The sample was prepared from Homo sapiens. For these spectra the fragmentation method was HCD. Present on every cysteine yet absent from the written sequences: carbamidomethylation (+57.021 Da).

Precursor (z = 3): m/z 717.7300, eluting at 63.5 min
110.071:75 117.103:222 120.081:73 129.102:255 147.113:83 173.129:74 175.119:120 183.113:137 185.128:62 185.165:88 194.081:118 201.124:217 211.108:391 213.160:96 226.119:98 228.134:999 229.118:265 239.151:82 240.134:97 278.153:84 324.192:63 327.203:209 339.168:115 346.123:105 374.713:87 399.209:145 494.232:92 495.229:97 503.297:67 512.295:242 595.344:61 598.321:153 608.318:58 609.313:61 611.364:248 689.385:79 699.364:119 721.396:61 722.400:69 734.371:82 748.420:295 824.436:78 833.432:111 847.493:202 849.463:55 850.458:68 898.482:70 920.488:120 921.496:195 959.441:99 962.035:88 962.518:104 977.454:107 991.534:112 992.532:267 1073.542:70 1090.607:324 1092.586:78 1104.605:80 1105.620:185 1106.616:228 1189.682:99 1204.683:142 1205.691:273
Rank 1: VQKFTEDLVGSVVHVLSHR at M+1 (very likely)
PTMs: none; Elemental formula: C96H156N28O28; Monoisotopic mass: 2149.1644 Da; Matched intensity: 40%; Bonds covered: 10 of 18; Organism: Homo sapiens; Measured neutral mass: 2150.168 Da (M+1 peak)
Peak labels:
110.071 75 imm. H
117.103 222 n/a
120.081 73 imm. F
129.102 255 n/a
147.113 83 n/a
173.129 74 n/a
175.119 120 y1
183.113 137 n/a
185.128 62 n/a
185.165 88 n/a
194.081 118 n/a
201.124 217 n/a
211.108 391 b2-NH3
213.160 96 n/a
226.119 98 n/a
228.134 999 b2
229.118 265 n/a
239.151 82 n/a
240.134 97 n/a
278.153 84 n/a
324.192 63 n/a
327.203 209 n/a
339.168 115 n/a
346.123 105 int TED
374.713 87 y6^2
399.209 145 y3
494.232 92 n/a
495.229 97 n/a
503.297 67 b4
512.295 242 y4
595.344 61 y11^2
598.321 153 n/a
608.318 58 n/a
609.313 61 n/a
611.364 248 y5
689.385 79 n/a
699.364 119 n/a
721.396 61 n/a
722.400 69 n/a
734.371 82 n/a
748.420 295 y6
824.436 78 y15^2
833.432 111 n/a
847.493 202 y7
849.463 55 n/a
850.458 68 n/a
898.482 70 n/a
920.488 120 n/a
921.496 195 n/a
959.441 99 n/a
962.035 88 y17^2
962.518 104 n/a
977.454 107 n/a
991.534 112 n/a
992.532 267 n/a
1073.542 70 n/a
1090.607 324 y10
1092.586 78 n/a
1104.605 80 n/a
1105.620 185 n/a
1106.616 228 n/a
1189.682 99 y11
1204.683 142 n/a
1205.691 273 n/a